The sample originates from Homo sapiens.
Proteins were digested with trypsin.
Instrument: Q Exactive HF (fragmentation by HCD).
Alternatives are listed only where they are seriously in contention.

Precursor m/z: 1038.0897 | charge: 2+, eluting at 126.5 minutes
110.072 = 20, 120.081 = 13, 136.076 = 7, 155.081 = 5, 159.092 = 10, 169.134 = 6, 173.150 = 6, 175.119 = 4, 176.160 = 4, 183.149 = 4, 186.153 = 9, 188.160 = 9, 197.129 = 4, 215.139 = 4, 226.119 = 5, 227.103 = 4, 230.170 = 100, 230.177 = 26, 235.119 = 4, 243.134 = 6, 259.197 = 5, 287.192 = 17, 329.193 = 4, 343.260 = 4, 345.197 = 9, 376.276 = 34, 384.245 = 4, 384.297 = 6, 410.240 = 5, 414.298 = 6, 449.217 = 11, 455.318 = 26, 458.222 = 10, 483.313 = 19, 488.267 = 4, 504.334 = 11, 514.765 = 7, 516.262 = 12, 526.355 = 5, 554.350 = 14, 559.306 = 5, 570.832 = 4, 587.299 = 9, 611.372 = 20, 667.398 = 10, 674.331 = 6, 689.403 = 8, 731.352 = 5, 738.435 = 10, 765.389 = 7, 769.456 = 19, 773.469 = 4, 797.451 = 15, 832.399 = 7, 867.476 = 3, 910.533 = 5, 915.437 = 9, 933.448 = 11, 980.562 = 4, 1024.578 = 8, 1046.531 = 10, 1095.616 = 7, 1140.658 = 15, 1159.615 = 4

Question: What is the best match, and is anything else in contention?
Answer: {"(tmt)-GPVAGWINALEAYQK(tmt)": 0.99}

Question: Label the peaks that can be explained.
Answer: Imm-Y = 136.076, Imm-W = 159.092, cleaved tag = 230.170, a1 = 259.197, b1 = 287.192, y1 = 376.276, b2 = 384.245, a3 = 455.318, b3 = 483.313, y2 = 504.334, a4 = 526.355, b4 = 554.350, b5 = 611.372, y3 = 667.398, y4 = 738.435, a6 = 769.456, b6 = 797.451, y5 = 867.476, b7 = 910.533, y6 = 980.562, b8 = 1024.578, b9 = 1095.616

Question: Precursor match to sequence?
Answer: Calculated m/z 1038.0881 implies an error of +1.5 ppm.

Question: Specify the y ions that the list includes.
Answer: y1, y2, y3, y4, y5 and y6.

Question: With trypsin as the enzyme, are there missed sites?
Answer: No, none.

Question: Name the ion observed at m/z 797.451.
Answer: The peak at m/z 797.451 is the ion b6, which here means the first 6 residues (GPVAGW), charge 1+.